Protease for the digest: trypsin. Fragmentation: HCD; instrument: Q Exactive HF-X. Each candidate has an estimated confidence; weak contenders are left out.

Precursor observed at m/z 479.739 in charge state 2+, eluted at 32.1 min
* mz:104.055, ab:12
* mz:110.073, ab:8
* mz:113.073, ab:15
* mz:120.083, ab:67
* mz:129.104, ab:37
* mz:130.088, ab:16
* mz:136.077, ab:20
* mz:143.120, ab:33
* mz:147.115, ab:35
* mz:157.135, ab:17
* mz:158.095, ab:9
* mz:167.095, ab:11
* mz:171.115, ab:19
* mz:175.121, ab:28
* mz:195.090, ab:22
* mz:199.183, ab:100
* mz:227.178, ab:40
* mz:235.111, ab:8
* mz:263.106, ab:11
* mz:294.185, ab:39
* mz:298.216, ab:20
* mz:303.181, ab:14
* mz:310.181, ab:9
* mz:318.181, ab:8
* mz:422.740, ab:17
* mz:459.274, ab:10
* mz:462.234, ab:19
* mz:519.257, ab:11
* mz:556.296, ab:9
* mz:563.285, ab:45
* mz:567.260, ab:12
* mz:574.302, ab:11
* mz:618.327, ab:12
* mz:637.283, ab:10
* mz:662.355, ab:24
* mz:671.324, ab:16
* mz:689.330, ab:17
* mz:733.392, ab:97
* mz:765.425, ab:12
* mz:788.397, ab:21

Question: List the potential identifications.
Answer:
1. MRDYAFR (prob. 0.98)

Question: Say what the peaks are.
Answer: 175.121 = y1, 556.296 = y4, 671.324 = y5, 637.283 = b5, 158.095 = y1-17, 104.055 = immonium M, 120.083 = immonium F, 136.077 = immonium Y